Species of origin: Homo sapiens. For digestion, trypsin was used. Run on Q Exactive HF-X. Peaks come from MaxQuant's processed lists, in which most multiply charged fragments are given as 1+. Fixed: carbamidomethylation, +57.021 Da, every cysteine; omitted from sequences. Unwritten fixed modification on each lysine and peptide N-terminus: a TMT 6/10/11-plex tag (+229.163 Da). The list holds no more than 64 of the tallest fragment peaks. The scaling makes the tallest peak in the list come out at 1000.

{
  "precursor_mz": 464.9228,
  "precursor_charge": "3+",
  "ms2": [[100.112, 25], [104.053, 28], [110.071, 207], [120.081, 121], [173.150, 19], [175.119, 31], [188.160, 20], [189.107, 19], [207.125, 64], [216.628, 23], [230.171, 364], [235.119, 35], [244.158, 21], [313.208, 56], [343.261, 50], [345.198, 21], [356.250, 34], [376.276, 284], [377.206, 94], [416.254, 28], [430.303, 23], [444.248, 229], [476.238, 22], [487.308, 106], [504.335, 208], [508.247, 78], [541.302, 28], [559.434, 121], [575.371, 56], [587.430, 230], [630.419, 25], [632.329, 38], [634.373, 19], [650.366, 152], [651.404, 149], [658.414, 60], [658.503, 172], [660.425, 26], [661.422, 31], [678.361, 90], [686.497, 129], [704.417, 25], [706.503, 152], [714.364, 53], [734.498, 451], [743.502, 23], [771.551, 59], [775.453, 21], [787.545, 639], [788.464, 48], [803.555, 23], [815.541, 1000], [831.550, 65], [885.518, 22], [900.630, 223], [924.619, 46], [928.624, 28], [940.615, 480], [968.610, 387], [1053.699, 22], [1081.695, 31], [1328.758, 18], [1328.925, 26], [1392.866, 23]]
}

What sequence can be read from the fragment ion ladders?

For precursor m/z 464.9228 and charge 3+: neutral mass 1391.747 Da.

Take water plus a proton (19.018) as the start and read the y series from the C-terminus:
y1 376.276: +357.258 = K(+229.16)
y2 504.335: +128.059 = Q
y3 651.404: +147.069 = F
y4 788.464: +137.060 = H
y5 885.518: +97.054 = P
Final y -> MH+: 507.24 = tentatively D + Y, or M + M(+15.99), after taking off the terminal +229.16, order unknown

b series, N-terminal residue first, counted from a proton (1.007):
b1 377.206: +376.199 = M(+15.99) with the terminal +229.16
b2 508.247: +131.041 = M

Calculated mass 1391.746 Da; matched peptide M[Oxidation]MPHFQK.

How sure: 99%
Peak annotations: 376.276 y1, 504.335 y2, 651.404 y3, 788.464 y4, 885.518 y5, 377.206 b1, 508.247 b2, 487.308 y2-17, 244.158 y2-17(2+), 634.373 y3-17, 444.248 b2-64, 541.302 b3-64, 678.361 b4-64, 104.053 immonium M, 110.071 immonium H, 120.081 immonium F, 230.171 whole tag